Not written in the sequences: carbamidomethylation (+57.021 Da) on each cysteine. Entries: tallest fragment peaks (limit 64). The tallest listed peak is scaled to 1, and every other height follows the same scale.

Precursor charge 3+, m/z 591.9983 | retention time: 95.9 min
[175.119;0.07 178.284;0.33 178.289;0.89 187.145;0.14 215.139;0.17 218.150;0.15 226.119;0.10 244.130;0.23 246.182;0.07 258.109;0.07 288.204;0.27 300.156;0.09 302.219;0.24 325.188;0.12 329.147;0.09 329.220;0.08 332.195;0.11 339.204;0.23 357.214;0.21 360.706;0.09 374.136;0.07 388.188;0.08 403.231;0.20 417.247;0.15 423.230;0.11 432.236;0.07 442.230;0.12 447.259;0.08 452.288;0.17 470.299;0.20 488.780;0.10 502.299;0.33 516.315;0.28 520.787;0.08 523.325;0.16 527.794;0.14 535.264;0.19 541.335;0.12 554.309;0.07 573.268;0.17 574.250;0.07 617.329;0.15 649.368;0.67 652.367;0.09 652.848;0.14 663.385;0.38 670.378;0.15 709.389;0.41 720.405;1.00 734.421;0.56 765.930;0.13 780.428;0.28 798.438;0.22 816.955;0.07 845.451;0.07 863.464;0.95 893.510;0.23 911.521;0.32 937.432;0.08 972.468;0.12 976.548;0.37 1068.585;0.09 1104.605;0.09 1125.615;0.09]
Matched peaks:
- 175.12: y1
- 187.15: internal TI-CO
- 215.14: internal TI
- 226.12: b3-H2O
- 244.13: b3
- 258.11: internal EQ
- 288.20: y2
- 325.19: y5^2
- 329.15: internal AEQ
- 329.22: a4
- 339.20: b4-H2O
- 357.21: b4
- 360.71: y6^2
- 403.23: y3
- 423.23: y7-H2O^2
- 432.24: y7^2
- 442.23: internal LAEQ
- 452.29: b5-H2O
- 470.30: b5
- 488.78: y8^2
- 502.30: y4
- 523.33: b6-H2O
- 541.34: b6
- 617.33: y10^2
- 649.37: y5
- 652.37: b7-H2O
- 652.85: y11^2
- 670.38: b7
- 709.39: y12^2
- 720.41: y6
- 765.93: y13^2
- 780.43: b8-H2O
- 798.44: b8
- 845.45: y7-H2O
- 863.46: y7
- 893.51: b9-H2O
- 911.52: b9
- 976.55: y8
- 1104.61: y9
- 1125.62: b11
Proposed peptide: AATILAEQLE(+14.02)AFVDLR
Estimated confidence: fairly high, 85%
Runners-up: something else, very low, 15%
Mods: methylation on E10
Error: +3.3 ppm
Bonds covered: 13 of 15
Source protein: DNA-directed RNA polymerase subunit alpha (rpoA, P0A7Z6)
Protein positions: 220-235
Protein's organism: Escherichia coli
Order taken from the database: A1-T3

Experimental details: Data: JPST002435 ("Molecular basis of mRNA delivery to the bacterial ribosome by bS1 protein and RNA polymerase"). Sampled organism(s): Escherichia coli. The sample: fraction: peptide SEC fraction 7. The digestion used trypsin. Precursors were fragmented using HCD; instrument: Orbitrap Fusion Lumos.